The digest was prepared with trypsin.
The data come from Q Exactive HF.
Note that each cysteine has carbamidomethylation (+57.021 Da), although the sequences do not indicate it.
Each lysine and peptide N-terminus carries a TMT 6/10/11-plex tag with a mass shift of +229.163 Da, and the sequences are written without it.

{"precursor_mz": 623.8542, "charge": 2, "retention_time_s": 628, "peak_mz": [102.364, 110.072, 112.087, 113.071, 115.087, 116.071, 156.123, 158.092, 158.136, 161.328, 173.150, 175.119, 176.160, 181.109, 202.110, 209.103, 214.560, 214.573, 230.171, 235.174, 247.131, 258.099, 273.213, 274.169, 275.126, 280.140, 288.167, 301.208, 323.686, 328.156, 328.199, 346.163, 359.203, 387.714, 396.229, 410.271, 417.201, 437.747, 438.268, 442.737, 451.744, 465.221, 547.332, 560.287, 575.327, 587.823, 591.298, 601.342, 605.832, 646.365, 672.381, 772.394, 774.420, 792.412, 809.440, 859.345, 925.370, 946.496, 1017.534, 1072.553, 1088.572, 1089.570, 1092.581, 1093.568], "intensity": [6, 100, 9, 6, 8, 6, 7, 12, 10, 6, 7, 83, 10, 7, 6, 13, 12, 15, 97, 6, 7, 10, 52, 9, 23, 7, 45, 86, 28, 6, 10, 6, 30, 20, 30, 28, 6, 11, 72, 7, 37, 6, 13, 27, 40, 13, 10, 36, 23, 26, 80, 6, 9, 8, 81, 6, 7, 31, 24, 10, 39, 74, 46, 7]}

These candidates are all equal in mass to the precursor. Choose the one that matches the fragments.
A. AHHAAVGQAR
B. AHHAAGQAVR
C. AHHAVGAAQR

AHHAAGQAVR, labeled B. b and y ions matched in the spectrum: 10 for A, 13 for B and 9 for C.

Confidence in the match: 99%
Peaks accounted for:
m/z 175.119: y(1)
m/z 601.342: y(6)
m/z 672.381: y(7)
m/z 809.440: y(8)
m/z 946.496: y(9)
m/z 301.208: b(1)
m/z 438.268: b(2)
m/z 575.327: b(3)
m/z 646.365: b(4)
m/z 359.203: b(5)(2+)
m/z 774.420: b(6)
m/z 387.714: b(6)(2+)
m/z 451.744: b(7)(2+)
m/z 158.092: y(1)-NH3
m/z 328.199: y(3)-NH3
m/z 792.412: y(8)-NH3
m/z 442.737: b(7)-H2O(2+)
m/z 273.213: a(1)
m/z 410.271: a(2)
m/z 547.332: a(3)
m/z 181.109: int HA-CO
m/z 209.103: int HA
m/z 247.131: int HH-CO
m/z 275.126: int HH
m/z 280.140: int HAA
m/z 346.163: int HHA
m/z 417.201: int HHAA
m/z 110.072: H immonium
m/z 112.087: R-NH3 immonium
m/z 230.171: tag ion